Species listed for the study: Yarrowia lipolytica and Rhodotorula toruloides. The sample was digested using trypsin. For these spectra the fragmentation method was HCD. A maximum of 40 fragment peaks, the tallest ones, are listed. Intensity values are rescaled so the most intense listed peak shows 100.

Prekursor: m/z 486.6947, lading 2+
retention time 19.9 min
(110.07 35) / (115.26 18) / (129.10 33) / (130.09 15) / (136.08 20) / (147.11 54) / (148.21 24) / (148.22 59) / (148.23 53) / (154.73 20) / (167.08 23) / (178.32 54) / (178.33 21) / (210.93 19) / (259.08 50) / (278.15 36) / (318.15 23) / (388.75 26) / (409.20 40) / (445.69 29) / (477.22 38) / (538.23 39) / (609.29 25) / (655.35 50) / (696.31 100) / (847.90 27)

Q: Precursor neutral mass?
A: Evaluating 2 × (m/z − 1.00728) gives 971.375 Da.

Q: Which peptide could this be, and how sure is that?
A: EM[+15.9949]SAEMMK
ID confidence: 99%

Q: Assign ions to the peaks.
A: 696.31 -> y6 | 147.11 -> y1 | 259.08 -> b2-H2O | 409.20 -> y3 | 538.23 -> y4 | 278.15 -> y2 | 129.10 -> y1-H2O | 130.09 -> y1-NH3

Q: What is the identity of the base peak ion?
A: The signal at m/z 696.31 corresponds to y6, namely the last 6 residues (SAEMMK), charge 1+.

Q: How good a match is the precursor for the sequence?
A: Calculation gives m/z 486.6954, hence an error of -1.4 ppm.

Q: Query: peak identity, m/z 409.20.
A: That's y3 at m/z 409.20, in other words the last 3 residues (MMK), charge 1+.